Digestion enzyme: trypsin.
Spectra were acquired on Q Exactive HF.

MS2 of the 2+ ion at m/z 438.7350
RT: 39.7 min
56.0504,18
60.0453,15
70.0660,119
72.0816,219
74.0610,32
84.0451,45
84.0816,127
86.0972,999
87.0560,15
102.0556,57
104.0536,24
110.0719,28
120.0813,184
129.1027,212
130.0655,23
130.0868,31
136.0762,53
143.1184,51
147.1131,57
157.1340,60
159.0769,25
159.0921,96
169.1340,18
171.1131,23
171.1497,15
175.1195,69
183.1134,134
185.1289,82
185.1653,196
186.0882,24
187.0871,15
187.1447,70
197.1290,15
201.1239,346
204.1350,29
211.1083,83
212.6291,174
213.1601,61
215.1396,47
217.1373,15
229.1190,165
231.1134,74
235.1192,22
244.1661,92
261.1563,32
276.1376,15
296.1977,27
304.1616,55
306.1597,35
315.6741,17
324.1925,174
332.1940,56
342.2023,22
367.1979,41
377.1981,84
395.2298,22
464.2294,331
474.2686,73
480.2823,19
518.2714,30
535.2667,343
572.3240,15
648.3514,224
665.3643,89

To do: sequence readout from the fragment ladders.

In neutral form, the 2+ precursor at m/z 438.7350 has a mass of 875.455 Da.

y series, C-terminal residue first, counted from water plus a proton (19.018):
y1 175.1195: +156.1017 = R
y2 306.1597: +131.0402 = M
y3 377.1981: +71.0384 = A
y4 464.2294: +87.0313 = S
y5 535.2667: +71.0373 = A
y6 648.3514: +113.0847 = L/I
Between the last y ion and the whole peptide (MH+): 228.11 = a gap that fits D + L/I, or E + V, or M + P (order open)

b series, N-terminal residue first, counted from a proton (1.007):
b2 229.1190: +228.1117 = a gap that fits D + L/I, or E + V, or M + P (order open)
b3 342.2023: +113.0833 = L/I

Result: {228.1117}LASAMR, incomplete where a mass is shown. Read L as L or I.

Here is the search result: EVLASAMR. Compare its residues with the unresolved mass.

Gap 228.1117 -> EV (228.111)
Total: 875.453 Da calculated, 875.455 Da from the precursor.

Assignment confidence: confident, 99%
What each peak is: S immonium = 60.0453, V immonium = 72.0816, E-H2O immonium = 84.0451, L/I immonium = 86.0972, a1 = 102.0556, M immonium = 104.0536, int LA-CO = 157.1340, int AS = 159.0769, y1 = 175.1195, int LA = 185.1289, int VL-CO = 185.1653, a2 = 201.1239, b2-H2O = 211.1083, int VL = 213.1601, b2 = 229.1190, y2 = 306.1597, y6-H2O²⁺ = 315.6741, b3-H2O = 324.1925, b3 = 342.2023, y3 = 377.1981, b4-H2O = 395.2298, y4 = 464.2294, y5 = 535.2667, y6 = 648.3514